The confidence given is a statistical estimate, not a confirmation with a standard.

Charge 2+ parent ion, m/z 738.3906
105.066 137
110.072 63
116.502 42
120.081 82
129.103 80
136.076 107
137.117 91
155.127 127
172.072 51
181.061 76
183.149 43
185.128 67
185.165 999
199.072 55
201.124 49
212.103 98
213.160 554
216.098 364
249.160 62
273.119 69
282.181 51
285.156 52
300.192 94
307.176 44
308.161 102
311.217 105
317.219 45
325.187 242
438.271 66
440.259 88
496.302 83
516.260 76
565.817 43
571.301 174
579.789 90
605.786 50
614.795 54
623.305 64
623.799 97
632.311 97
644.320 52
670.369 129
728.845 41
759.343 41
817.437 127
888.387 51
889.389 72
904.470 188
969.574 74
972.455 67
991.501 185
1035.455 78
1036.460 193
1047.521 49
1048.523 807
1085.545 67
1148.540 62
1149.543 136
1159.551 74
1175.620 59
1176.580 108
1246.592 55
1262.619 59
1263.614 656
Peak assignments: y1 +K[Label:13C(6)15N(2)] = 155.13, y3 +GV = 311.22, y4 +E = 440.26, y5 +M = 571.30, y6 +V = 670.37, y7 +F = 817.44, y8 +S = 904.47, y9 +S = 991.50, y10 +G = 1048.52, y11 +Q = 1176.58, y12 +S = 1263.61, y12++ = 632.31, b2 +LV = 213.16, b3 +S = 300.19, y1-H2O = 137.12, y11-NH3 = 1159.55, y11-H2O++ = 579.79, y12-NH3 = 1246.59, y12-H2O++ = 623.31, y12-NH3++ = 623.80, b3-H2O = 282.18, b11-NH3 = 1148.54, a2 = 185.17, int(SQ) = 216.10, int(SQG) = 273.12, imm F = 120.08
Proposed sequence: LVSQGSSFVMEGVK[Label:13C(6)15N(2)]
Match confidence: very strong
Calculated monoisotopic mass: 1474.7581 Da; Matched intensity: 66%; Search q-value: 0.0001; Species: Drosophila melanogaster; Order taken from the database: L1-V2, G12-V13

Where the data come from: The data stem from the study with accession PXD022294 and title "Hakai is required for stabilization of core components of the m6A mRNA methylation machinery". The sample was taken from Drosophila melanogaster. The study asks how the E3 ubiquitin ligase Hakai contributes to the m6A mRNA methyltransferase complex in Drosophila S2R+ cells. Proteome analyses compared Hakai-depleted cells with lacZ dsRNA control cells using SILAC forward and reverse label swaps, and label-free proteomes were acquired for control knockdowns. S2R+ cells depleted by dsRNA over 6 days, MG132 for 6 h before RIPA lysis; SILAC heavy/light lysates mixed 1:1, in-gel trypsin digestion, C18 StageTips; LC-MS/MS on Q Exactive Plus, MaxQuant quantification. The sample: strain: S2R+; material: cells; silac mix: Hakai knockdown (heavy) vs lacZ control knockdown (light), forward. Proteolytic enzyme: trypsin. MS2 spectra: HCD, acquired on Q Exactive Plus.